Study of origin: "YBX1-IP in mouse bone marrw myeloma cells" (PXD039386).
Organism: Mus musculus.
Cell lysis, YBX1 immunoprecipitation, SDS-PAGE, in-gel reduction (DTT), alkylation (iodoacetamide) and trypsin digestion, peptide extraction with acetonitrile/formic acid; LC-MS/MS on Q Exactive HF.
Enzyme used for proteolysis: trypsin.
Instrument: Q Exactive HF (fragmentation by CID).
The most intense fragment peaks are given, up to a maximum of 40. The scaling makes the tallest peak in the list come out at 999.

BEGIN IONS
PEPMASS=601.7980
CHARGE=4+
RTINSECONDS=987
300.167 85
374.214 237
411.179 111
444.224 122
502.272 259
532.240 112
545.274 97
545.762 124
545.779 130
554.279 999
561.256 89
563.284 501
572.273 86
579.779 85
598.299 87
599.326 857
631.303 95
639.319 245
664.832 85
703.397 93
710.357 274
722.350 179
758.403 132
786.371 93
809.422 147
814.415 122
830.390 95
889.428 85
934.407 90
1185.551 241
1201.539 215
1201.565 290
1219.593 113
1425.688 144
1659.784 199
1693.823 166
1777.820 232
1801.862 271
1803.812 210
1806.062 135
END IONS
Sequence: AQRPADGLHSWHSFSQPQAGAR
Confidence: strong, 90%
Modifications: none | Molecular formula: C104H154N36O31 | Calculated monoisotopic mass: 2403.1581 Da | Bond coverage: 8 of 21 | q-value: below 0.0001 | Residues whose order the peaks leave open: A1-D6, G7-L8, H9-W11, H12-S13, S15-Q16, A19-R22
Peak annotations: 374.214 y4; 502.272 y5; 599.326 y6; 300.167 y6++; 814.415 y8; 639.319 b6; 809.422 b8; 1219.593 b11; 722.350 b13++; 710.357 y7-NH3; 1425.688 b13-H2O; 1659.784 b15-H2O; 830.390 b15-H2O++; 411.179 HSW internal